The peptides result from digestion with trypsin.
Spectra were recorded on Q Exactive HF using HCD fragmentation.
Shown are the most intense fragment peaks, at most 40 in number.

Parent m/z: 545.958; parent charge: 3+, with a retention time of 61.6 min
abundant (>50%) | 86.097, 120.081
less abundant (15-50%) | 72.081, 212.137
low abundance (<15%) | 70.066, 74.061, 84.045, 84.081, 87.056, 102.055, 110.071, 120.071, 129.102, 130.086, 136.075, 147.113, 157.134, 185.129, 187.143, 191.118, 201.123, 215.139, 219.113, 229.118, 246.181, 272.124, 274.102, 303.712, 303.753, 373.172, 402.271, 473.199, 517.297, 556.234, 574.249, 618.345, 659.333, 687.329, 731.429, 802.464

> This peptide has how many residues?
16 amino acid residues.

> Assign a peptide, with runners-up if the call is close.
KGGDDTLFALTDGVVK
Probability: 99%

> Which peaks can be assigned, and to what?
* 86.10 = imm. L/I
* 120.08 = imm. F
* 72.08 = imm. V
* 618.35 = y6
* 84.08 = imm. K-NH3
* 687.33 = b7
* 129.10 = y1-H2O
* 402.27 = y4
* 147.11 = y1
* 246.18 = y2
* 574.25 = b6
* 74.06 = y1²⁺
* 157.13 = int AL-CO
* 731.43 = y7
* 556.23 = b6-H2O
* 219.11 = int FA
* 191.12 = int FA-CO
* 373.17 = int TDGV
* 130.09 = y1-NH3
* 802.46 = y8
* 517.30 = y5
* 185.13 = int AL
* 274.10 = int TDG
* 272.12 = int DGV
* 473.20 = b5
* 659.33 = a7
* 187.14 = int TL-CO
* 215.14 = int TL